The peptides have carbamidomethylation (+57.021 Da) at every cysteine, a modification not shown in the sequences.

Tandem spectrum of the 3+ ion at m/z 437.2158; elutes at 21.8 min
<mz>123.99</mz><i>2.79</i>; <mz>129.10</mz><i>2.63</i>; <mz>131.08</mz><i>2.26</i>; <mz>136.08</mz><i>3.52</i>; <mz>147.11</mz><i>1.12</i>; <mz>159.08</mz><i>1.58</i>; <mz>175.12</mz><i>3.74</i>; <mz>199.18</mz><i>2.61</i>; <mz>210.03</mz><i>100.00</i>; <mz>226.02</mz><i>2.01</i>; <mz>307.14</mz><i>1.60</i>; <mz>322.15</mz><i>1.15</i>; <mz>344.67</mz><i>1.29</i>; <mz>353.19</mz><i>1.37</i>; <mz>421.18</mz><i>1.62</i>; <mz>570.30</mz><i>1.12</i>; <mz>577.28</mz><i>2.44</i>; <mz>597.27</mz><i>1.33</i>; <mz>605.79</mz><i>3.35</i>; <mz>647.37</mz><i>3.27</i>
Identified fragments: 147.11: y1 +K, 307.14: y2 +C, 421.18: y3 +N, 577.28: y5 +GV, 605.79: y10^2, 570.30: b5, 597.27: y10-NH3^2, 129.10: a2, 136.08: imm(Y)
Possible sequences:
- VGREQYGVNCK (0.90)
Mass error: +0.8 ppm
Share of listed intensity explained: 13%
Bonds covered: 6 of 10
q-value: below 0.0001
Neutral mass: 1308.626 Da
Order taken from the database: G2-Q5, G7-V8

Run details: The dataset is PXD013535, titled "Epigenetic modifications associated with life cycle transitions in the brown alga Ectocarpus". Species: Ectocarpus siliculosus. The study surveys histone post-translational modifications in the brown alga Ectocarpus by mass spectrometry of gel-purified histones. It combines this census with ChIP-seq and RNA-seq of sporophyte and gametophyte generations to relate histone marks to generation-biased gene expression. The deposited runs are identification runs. Recorded for this sample: strain: Ec32; material: histones from isolated nuclei; extract: acid-extracted histones, SDS-PAGE gel band, protease digest. The enzyme used for digestion was trypsin. MS instrument: Q Exactive HF-X | fragmentation: HCD.